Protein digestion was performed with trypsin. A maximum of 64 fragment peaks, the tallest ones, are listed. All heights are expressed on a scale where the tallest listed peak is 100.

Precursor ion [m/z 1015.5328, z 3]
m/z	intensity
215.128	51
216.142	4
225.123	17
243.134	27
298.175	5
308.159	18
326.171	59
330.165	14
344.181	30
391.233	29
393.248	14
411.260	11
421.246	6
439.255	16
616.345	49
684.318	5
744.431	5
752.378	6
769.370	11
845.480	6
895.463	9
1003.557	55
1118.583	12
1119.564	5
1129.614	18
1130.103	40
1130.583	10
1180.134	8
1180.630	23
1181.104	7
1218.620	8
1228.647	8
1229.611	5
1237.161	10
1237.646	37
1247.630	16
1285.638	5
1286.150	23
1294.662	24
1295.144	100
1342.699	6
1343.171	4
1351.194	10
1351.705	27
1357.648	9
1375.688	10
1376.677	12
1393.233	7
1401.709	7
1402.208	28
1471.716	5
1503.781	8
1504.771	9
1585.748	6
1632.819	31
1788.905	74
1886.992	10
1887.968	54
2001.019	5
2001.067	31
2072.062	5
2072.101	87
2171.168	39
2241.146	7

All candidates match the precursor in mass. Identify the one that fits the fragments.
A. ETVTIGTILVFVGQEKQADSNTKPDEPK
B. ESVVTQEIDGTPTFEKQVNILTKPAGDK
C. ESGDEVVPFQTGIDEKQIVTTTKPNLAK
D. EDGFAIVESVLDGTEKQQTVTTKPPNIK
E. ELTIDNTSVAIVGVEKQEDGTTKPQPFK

ELTIDNTSVAIVGVEKQEDGTTKPQPFK (E). The counts of b and y ions that match are 1 for A, 1 for B, 0 for C, 0 for D and 22 for E.

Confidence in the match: 99%
Ion assignments:
y19	2072.101
y16	1788.905
b3-H2O	326.171
y9	1003.557
y17	1887.968
y5	616.345
y20	2171.168
y18	2001.067
y14	1632.819
b3	344.181
y3	391.233
b2	243.134
y25++ isotope	1351.705
y24++	1294.662
y24-NH3++	1286.150
y21++	1129.614
b2-H2O	225.123
y11	1247.630
b4-H2O	439.255
int. TID	330.165
y10	1118.583
b7-H2O	769.370
y25++	1351.194
y12	1375.688
y23++	1237.161
y13 isotope	1504.771
y13	1503.781
y23-NH3++	1228.647
y22++	1180.134
y25-NH3++	1342.699
y7	845.480
y11-H2O	1229.611
y6	744.431